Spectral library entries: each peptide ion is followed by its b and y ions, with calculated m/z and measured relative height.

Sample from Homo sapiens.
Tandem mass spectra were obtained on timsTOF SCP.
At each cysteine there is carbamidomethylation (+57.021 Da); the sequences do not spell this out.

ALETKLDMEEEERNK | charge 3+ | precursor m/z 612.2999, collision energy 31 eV
209.132	0.47 <y3++>
338.175	0.27 <y5++>
402.696	0.24 <y6++>
415.219	0.59 <b4+>
417.257	0.09 <y3+>
451.736	0.54 <b8++>
532.737	0.43 <y8++>
543.314	0.29 <b5+>
546.299	0.48 <y4+>
590.251	0.33 <y9++>
646.793	0.52 <y10++>
656.398	0.14 <b6+>
675.342	0.41 <y5+>
710.840	0.74 <y11++>
761.364	0.52 <y12++>
771.425	0.31 <b7+>
804.385	0.36 <y6+>
825.886	1.00 <y13++>
882.428	0.43 <y14++>
933.427	0.70 <y7+>
1064.468	0.33 <y8+>
1179.495	0.48 <y9+>
1292.579	0.27 <y10+>

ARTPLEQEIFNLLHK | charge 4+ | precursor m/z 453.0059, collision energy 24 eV
284.172	0.47 <y2+>
329.193	0.29 <b3+>
398.719	0.78 <b7++>
539.330	0.40 <b5+>
624.383	1.00 <y5+>
668.373	0.35 <b6+>
771.451	0.51 <y6+>
1013.578	0.30 <y8+>

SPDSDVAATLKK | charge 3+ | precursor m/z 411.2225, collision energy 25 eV
275.208	0.34 <y2+>
300.119	0.25 <b3+>
365.745	0.59 <y7++>
387.151	0.43 <b4+>
388.292	0.19 <y3+>
466.774	0.46 <y9++>
489.340	1.00 <y4+>
502.178	0.62 <b5+>
524.288	0.48 <y10++>
560.377	0.56 <y5+>
572.814	0.52 <y11++>
601.246	0.28 <b6+>
631.414	0.21 <y6+>
730.482	0.46 <y7+>
845.509	0.15 <y8+>
932.541	0.21 <y9+>

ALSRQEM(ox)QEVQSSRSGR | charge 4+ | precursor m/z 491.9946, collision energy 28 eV
325.172	0.82 <y6++>
438.736	0.90 <y8++>
503.257	0.67 <y9++>
556.320	0.47 <b5+>
567.286	1.00 <y10++>
640.804	0.97 <y11++>
649.338	0.83 <y6+>
769.355	0.24 <y13++>
777.396	0.18 <y7+>
832.398	0.13 <b7+>

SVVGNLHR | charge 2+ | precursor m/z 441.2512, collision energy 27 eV
286.176	0.24 <b3+>
312.178	0.25 <y2+>
425.262	0.23 <y3+>
457.241	0.19 <b5+>
539.305	0.24 <y4+>
570.325	0.20 <b6+>
596.326	1.00 <y5+>
695.395	0.73 <y6+>
794.463	0.16 <y7+>

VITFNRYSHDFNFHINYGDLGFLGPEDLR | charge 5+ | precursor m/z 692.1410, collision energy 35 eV
288.203	0.93 <y2+>
315.166	0.77 <y5++>
400.219	1.00 <y7++>
403.230	0.35 <y3+>
532.273	0.77 <y4+>
575.319	0.59 <b5+>
629.325	0.40 <y5+>
686.347	0.77 <y6+>
799.431	0.39 <y7+>
908.455	0.54 <y16++>
946.466	0.54 <b15++>
1003.487	0.37 <b16++>

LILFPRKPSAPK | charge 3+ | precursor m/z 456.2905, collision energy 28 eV
244.166	0.31 <y2+>
315.203	0.39 <y3+>
340.259	0.40 <b3+>
440.772	0.70 <y8++>
499.287	0.35 <y5+>
514.306	0.61 <y9++>
570.848	1.00 <y10++>
627.382	0.58 <y6+>
627.390	0.43 <y11++>
868.577	0.05 <b7+>
880.536	0.40 <y8+>
1027.605	0.28 <y9+>

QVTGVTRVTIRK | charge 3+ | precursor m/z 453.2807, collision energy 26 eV
437.285	0.54 <y7++>
486.819	0.21 <y8++>
515.330	0.75 <y9++>
517.346	0.45 <y4+>
565.854	1.00 <y10++>
615.388	0.30 <y11++>
616.414	0.29 <y5+>

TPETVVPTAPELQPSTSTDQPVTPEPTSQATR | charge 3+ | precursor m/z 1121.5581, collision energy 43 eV
328.150	0.08 <b3+>
347.204	0.09 <y3+>
429.198	0.09 <b4+>
475.262	0.04 <y4+>
493.749	0.26 <y9++>
528.266	0.19 <b5+>
544.273	0.15 <y10++>
562.294	0.08 <y5+>
627.335	1.00 <b6+>
642.333	0.11 <y12++>
706.362	0.11 <y13++>
724.388	0.05 <b7+>
760.395	0.09 <y7+>
825.435	0.14 <b8+>
857.916	0.11 <y16++>
896.472	0.18 <b9+>
986.490	0.17 <y9+>
1000.482	0.18 <y19++>
1064.511	0.08 <y20++>
1087.538	0.21 <y10+>
1122.568	0.08 <b11+>
1185.575	0.12 <y22++>
1186.606	0.04 <y11+>
1234.101	0.09 <y23++>
1235.652	0.05 <b12+>
1269.620	0.08 <y24++>
1283.659	0.06 <y12+>
1363.710	0.07 <b13+>
1368.670	0.13 <y26++>
1411.718	0.09 <y13+>

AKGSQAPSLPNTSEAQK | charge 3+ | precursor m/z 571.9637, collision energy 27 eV
320.674	0.16 <b7++>
344.193	0.11 <b4+>
346.208	0.13 <y3+>
364.190	0.29 <b8++>
420.732	0.24 <b9++>
437.717	1.00 <y8++>
469.259	0.34 <b10++>
472.251	0.15 <b5+>
475.251	0.24 <y4+>
494.259	0.29 <y9++>
543.289	0.23 <b6+>
562.283	0.28 <y5+>
576.804	0.24 <b12++>
586.301	0.24 <y11++>
640.341	0.11 <b7+>
663.331	0.19 <y6+>
684.841	0.17 <b14++>
720.360	0.18 <b15++>
727.373	0.19 <b8+>
729.365	0.21 <y14++>
777.374	0.13 <y7+>
840.457	0.62 <b9+>
874.427	0.31 <y8+>
1051.553	0.13 <b11+>
1171.595	0.05 <y11+>